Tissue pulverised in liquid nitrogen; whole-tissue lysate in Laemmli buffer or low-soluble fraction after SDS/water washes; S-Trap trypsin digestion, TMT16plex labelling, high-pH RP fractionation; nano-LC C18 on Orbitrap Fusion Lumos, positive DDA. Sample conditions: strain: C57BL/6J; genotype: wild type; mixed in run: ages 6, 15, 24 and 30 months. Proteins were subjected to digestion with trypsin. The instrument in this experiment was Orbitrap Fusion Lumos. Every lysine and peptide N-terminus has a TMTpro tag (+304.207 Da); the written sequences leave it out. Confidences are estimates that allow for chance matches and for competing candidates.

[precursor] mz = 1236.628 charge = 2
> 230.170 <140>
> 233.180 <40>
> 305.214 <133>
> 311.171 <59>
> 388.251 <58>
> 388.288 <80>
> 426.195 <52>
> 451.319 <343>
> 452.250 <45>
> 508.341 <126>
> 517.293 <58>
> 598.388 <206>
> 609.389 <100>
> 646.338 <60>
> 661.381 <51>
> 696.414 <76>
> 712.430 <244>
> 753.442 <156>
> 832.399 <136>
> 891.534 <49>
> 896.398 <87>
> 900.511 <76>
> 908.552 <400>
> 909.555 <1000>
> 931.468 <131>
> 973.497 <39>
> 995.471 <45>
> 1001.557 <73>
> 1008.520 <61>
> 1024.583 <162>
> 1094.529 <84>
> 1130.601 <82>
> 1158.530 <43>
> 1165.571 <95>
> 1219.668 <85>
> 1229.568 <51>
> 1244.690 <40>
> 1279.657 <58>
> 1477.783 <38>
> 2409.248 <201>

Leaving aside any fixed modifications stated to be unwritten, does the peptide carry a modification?
Yes, it is modified: oxidation on M1.

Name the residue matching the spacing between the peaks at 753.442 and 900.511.
A difference of 147.069 is observed; it matches phenylalanine (F), residue mass 147.068.

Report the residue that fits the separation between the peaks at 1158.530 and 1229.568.
Delta = 71.038; match: alanine (A) (residue mass 71.037).

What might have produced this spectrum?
{"M[Oxidation]EEGEVYAIETFGSTGK": "confident"}

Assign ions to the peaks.
whole tag: 305.214
y1: 451.319
b1: 452.250
y2: 508.341
b2-CH4SO: 517.293
y3: 609.389
b3-CH4SO: 646.338
y4: 696.414
y5: 753.442
b5-CH4SO: 832.399
b5: 896.398
y6: 900.511
b6-CH4SO: 931.468
b6: 995.471
y7: 1001.557
b7-CH4SO: 1094.529
y8: 1130.601
b7: 1158.530
b8-CH4SO: 1165.571
b8: 1229.568
y11: 1477.783

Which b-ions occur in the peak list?
b1, b5, b6, b7 and b8.

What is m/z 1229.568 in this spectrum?
At m/z 1229.568: b8, corresponding to the first 8 residues (MEEGEVYA), charge 1+.

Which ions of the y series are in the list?
y1, y2, y3, y4, y5, y6, y7, y8 and y11.

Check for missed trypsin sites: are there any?
None.